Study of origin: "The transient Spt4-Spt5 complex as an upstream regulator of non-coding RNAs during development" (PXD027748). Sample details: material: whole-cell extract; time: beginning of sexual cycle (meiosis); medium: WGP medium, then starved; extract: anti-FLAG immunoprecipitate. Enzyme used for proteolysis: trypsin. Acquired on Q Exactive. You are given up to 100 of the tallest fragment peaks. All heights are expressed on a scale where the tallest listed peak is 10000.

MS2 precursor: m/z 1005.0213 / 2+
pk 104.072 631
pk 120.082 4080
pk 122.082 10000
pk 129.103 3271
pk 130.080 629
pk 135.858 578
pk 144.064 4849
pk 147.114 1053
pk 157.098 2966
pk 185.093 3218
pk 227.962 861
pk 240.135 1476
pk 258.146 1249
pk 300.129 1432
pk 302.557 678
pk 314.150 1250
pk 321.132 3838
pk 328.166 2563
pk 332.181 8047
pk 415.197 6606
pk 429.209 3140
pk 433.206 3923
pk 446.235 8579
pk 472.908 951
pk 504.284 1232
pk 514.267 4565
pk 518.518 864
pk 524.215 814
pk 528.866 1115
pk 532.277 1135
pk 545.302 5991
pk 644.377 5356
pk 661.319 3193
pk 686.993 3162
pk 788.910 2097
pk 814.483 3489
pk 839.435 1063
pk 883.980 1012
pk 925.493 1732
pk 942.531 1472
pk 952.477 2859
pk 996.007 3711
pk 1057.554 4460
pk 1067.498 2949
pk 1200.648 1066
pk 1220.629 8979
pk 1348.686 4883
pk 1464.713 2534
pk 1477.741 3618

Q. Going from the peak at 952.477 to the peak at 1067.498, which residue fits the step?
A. The gap comes to 115.021. The residue that fits is aspartate (D), residue mass 115.027.

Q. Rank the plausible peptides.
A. SPFTVEKYDQGIVVNGQK (very high, 99%)

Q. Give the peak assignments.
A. 147.114 -> y1 | 446.235 -> y4 | 545.302 -> y5 | 644.377 -> y6 | 814.483 -> y8 | 942.531 -> y9 | 1057.554 -> y10 | 1220.629 -> y11 | 1477.741 -> y13 | 788.910 -> y14++ | 185.093 -> b2 | 433.206 -> b4 | 532.277 -> b5 | 661.319 -> b6 | 952.477 -> b8 | 1067.498 -> b9 | 1464.713 -> b13 | 839.435 -> b15++ | 129.103 -> y1-H2O | 258.146 -> y2-NH3 | 429.209 -> y4-NH3 | 925.493 -> y9-NH3 | 314.150 -> b3-H2O | 415.197 -> b4-H2O | 514.267 -> b5-H2O | 157.098 -> a2 | 504.284 -> a5 | 996.007 -> parent-H2O++ | 300.129 -> int NGQ | 120.082 -> immonium F

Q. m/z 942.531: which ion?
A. The peak at m/z 942.531 belongs to y9, i.e. the last 9 residues (QGIVVNGQK), charge 1+.

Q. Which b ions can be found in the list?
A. b2, b4, b5, b6, b8, b9, b13 and b15.

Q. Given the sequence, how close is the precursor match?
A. Error in ppm: +0.7 (calculated m/z 1005.0206).

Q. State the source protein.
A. Glyceraldehyde-3-phosphate dehydrogenase (GSPATT00013616001, A0D552), residues 80 to 97; it is shared, with other genes numbering 2.